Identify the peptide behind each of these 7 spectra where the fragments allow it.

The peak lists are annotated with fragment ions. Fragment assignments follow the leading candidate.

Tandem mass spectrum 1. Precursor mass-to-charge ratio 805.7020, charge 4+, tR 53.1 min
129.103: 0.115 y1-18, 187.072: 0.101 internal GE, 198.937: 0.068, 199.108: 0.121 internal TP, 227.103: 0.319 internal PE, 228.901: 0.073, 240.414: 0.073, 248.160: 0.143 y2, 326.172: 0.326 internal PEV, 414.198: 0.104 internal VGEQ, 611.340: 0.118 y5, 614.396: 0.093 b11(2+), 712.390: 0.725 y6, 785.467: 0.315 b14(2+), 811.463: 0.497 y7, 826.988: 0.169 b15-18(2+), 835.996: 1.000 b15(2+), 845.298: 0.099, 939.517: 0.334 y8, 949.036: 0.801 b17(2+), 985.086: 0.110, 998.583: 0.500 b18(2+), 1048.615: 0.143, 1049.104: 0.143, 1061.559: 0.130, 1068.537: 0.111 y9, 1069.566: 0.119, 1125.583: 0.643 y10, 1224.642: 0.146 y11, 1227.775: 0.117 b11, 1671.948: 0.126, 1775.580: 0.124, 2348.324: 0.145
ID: KVVGKFSIRLVPNMTPEVVGEQVTSYLTK
Probability: 90%
Close rivals: nothing close
Monoisotopic mass: 3218.7737 Da
Error: +1.6 ppm
Residues whose order the peaks leave open: K1-V11, P12-M14, P16-E17, S25-L27, T28-K29

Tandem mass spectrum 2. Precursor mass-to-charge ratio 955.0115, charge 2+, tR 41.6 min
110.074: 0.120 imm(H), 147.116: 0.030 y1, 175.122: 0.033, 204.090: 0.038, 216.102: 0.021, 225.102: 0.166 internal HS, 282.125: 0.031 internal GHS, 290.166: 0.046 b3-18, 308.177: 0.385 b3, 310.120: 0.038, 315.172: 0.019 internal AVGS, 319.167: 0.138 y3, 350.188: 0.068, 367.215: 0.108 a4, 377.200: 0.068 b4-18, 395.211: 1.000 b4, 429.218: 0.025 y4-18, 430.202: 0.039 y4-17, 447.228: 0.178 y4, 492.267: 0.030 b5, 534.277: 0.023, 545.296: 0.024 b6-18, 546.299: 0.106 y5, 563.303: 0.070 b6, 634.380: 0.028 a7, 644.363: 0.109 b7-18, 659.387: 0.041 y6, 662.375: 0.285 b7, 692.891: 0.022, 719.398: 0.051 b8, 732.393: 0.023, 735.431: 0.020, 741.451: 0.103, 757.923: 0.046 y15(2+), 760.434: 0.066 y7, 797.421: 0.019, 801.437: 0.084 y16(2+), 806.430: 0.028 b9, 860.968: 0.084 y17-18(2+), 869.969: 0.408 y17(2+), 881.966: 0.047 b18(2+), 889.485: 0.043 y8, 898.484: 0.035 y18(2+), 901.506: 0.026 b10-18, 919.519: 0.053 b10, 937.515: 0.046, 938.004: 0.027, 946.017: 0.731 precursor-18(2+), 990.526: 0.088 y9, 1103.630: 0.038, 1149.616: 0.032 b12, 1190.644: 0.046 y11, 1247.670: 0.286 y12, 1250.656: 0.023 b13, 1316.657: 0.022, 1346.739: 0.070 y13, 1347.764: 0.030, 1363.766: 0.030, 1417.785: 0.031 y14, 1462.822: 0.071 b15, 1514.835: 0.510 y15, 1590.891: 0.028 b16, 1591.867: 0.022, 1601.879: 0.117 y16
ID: LGHSPAVGSITETLVQGDK
Probability: 99%
Close rivals: nothing close
Monoisotopic mass: 1907.9953 Da
Error: +6.9 ppm
Residues whose order the peaks leave open: G17-D18

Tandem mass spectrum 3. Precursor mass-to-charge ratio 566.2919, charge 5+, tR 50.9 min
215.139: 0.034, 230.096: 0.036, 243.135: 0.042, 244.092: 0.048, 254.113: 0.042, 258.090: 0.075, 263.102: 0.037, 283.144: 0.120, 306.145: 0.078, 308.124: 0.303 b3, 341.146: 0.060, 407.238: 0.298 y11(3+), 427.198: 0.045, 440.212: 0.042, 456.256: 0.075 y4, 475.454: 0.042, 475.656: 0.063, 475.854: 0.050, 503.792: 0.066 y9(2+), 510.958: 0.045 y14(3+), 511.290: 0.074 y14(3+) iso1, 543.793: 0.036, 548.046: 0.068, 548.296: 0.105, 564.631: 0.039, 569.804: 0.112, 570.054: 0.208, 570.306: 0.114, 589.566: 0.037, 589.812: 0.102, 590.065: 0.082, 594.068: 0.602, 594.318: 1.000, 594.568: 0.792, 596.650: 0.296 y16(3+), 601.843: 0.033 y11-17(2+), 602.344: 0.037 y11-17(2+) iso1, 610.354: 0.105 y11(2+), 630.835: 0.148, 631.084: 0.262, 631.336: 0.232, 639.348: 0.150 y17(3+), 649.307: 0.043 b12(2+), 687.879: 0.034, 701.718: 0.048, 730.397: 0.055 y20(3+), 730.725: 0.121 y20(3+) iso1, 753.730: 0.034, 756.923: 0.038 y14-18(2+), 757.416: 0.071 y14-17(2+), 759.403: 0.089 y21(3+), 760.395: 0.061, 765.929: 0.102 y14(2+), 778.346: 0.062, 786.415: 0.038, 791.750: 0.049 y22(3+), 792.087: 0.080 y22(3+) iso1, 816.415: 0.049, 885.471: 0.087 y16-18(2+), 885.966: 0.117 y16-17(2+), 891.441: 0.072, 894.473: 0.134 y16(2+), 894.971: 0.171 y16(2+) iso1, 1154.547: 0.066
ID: SGYFPSSSVKPC[Carbamidomethyl]PVDGRPPISRPPSR
Probability: 90%
Close rivals: nothing close
Monoisotopic mass: 2826.4235 Da
Error: -0.1 ppm
Residues whose order the peaks leave open: S1-Y3, S7-V9, P11-C12, P13-D15, G16-R17, P18-R22, P23-R26

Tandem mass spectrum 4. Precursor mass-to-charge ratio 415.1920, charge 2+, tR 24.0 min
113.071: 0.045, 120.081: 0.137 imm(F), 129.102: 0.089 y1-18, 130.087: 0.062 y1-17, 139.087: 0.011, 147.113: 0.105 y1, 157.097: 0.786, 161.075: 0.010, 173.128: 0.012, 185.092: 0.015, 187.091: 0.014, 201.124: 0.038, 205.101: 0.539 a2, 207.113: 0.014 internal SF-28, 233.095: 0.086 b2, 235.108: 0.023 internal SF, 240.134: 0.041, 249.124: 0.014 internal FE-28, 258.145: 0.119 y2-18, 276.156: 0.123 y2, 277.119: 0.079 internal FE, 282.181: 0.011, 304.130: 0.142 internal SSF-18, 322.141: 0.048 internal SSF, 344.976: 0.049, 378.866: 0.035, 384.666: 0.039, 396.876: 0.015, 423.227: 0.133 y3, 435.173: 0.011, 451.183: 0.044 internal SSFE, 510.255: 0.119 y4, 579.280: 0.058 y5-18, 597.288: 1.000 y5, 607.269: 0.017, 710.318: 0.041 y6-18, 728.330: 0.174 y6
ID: TMSSFEK
Probability: 99%
Close rivals: nothing close
Monoisotopic mass: 828.3688 Da
Error: +0.8 ppm
Residues whose order the peaks leave open: none

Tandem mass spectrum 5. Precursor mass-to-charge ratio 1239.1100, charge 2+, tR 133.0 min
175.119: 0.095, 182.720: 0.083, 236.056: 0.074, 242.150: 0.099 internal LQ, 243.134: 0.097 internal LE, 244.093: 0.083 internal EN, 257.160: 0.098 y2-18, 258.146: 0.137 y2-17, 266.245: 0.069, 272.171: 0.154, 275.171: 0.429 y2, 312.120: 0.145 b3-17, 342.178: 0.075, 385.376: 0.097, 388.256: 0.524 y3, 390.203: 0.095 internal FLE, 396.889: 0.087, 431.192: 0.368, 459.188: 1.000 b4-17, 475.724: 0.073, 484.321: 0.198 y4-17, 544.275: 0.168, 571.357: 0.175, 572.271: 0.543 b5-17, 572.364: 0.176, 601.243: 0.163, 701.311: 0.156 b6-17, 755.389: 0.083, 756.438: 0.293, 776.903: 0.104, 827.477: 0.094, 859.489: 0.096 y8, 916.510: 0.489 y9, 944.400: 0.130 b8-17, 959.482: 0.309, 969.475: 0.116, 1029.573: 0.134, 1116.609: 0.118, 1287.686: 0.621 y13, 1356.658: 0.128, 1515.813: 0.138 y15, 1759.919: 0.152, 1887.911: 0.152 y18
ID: QEAFLENEDLGNSLGSAEALLQK with an M+1 precursor
Probability: 45%
Close rivals: Q[Deamidated]EAFLENEDLGNSLGSAEALLQK, 40%

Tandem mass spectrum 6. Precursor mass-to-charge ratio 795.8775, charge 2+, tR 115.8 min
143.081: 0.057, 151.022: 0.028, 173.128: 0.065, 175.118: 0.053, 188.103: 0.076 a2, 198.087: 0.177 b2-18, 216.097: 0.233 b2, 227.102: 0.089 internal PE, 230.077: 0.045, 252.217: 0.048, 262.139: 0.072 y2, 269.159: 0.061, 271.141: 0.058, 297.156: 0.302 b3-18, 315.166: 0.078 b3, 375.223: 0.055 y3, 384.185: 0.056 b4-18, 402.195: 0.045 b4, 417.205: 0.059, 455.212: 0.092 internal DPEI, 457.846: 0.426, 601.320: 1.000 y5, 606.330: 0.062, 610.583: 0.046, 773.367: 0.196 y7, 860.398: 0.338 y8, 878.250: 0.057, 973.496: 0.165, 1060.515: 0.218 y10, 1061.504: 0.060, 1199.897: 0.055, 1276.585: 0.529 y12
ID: NTVSQ[Deamidated]SISGDPEIDK
Probability: 99%
Close rivals: nothing close
Monoisotopic mass: 1589.7421 Da
Error: -1.0 ppm
Residues whose order the peaks leave open: N1-T2, S6-I7, G9-D10, P11-E12, D14-K15

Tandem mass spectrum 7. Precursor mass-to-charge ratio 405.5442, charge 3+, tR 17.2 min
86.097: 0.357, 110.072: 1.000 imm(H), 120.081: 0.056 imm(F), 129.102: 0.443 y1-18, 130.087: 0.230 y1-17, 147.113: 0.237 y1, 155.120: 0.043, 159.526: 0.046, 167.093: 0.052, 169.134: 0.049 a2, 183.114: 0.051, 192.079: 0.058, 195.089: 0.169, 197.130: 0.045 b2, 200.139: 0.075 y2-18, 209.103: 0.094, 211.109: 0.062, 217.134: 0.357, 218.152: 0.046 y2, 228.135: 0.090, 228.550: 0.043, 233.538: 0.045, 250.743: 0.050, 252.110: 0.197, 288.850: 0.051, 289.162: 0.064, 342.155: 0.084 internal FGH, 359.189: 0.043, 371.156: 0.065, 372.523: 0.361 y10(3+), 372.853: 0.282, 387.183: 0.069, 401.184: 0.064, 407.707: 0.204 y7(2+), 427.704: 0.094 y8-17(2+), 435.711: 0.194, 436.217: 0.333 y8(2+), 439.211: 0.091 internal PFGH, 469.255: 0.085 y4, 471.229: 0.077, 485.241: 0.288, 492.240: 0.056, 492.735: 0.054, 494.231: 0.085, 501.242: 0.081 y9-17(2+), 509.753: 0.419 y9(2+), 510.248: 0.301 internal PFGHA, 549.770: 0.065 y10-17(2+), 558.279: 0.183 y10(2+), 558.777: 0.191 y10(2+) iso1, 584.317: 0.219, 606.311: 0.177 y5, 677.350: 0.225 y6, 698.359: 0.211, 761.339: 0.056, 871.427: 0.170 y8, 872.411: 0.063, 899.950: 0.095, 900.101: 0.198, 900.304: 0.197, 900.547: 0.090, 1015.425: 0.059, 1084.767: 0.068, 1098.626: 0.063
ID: VPFGHAHNHAK
Probability: 99%
Close rivals: nothing close
Monoisotopic mass: 1213.6105 Da
Error: +0.2 ppm
Residues whose order the peaks leave open: N8-H9

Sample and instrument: This sample is of Homo sapiens origin. The digestion used trypsin. Note that fragmentation was by HCD.